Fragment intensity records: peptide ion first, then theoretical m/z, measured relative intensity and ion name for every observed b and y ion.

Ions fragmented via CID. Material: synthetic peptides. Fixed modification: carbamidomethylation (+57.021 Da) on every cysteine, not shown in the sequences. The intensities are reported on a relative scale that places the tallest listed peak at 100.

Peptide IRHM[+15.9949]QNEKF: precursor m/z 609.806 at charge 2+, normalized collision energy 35
[277.647, 9] [b4^2] [294.181, 36] [y2] [463.219, 18] [b7^2]
[475.213, 18] [y7^2] [527.267, 100] [b8^2] [553.264, 9] [y8^2]
[554.287, 27] [b4] [796.388, 18] [b6] [925.431, 91] [b7]
[1053.526, 64] [b8]

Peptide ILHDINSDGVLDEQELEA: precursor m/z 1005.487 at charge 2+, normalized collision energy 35
[332.182, 2] [y3] [364.234, 2] [b3] [461.224, 3] [y4]
[479.261, 5] [b4] [483.238, 3] [b9^2] [589.283, 6] [y5]
[592.345, 11] [b5] [646.828, 1] [b12^2] [706.388, 15] [b6]
[711.349, 3] [b13^2] [718.325, 6] [y6] [775.378, 8] [b14^2]
[793.420, 9] [b7] [833.352, 7] [y7] [839.900, 46] [b15^2]
[896.442, 37] [b16^2] [908.447, 32] [b8] [946.436, 40] [y8]
[948.945, 4] [y17^2] [960.963, 100] [b17^2] [965.469, 9] [b9]
[1045.505, 2] [y9] [1064.537, 78] [b10] [1102.526, 14] [y10]
[1177.621, 67] [b11] [1217.553, 5] [y11] [1292.648, 33] [b12]
[1304.585, 8] [y12] [1418.628, 10] [y13] [1421.691, 25] [b13]
[1531.712, 3] [y14] [1549.749, 20] [b14] [1678.792, 16] [b15]
[1791.876, 6] [b16]

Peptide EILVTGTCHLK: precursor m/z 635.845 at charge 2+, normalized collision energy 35
[243.134, 13] [b2] [260.197, 3] [y2] [356.218, 17] [b3]
[397.256, 3] [y3] [408.705, 11] [y7^2] [455.286, 7] [b4]
[458.239, 8] [y8^2] [506.250, 4] [b9^2] [514.781, 37] [y9^2]
[556.334, 5] [b5] [557.286, 7] [y4] [571.324, 4] [y10^2]
[613.356, 3] [b6] [658.334, 7] [y5] [714.403, 1] [b7]
[715.356, 44] [y6] [816.403, 100] [y7] [915.472, 34] [y8]
[1011.493, 4] [b9] [1028.556, 16] [y9] [1124.577, 5] [b10]

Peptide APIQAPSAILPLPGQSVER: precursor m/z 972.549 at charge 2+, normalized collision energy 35
[410.240, 8] [b4] [481.277, 15] [b5] [490.262, 2] [y4]
[665.362, 4] [b7] [675.342, 2] [y6] [732.414, 6] [y14^2]
[736.399, 8] [b8] [767.933, 3] [y15^2] [772.395, 49] [y7]
[831.962, 6] [y16^2] [849.483, 22] [b9] [885.479, 4] [y8]
[888.504, 2] [y17^2] [937.031, 3] [y18^2] [962.567, 13] [b10]
[982.532, 100] [y9] [1059.620, 2] [b11] [1095.616, 46] [y10]
[1172.704, 22] [b12] [1208.700, 18] [y11] [1279.737, 5] [y12]
[1366.769, 3] [y13] [1454.837, 1] [b15] [1463.822, 75] [y14]
[1534.859, 12] [y15] [1662.917, 1] [y16] [1769.980, 2] [b18]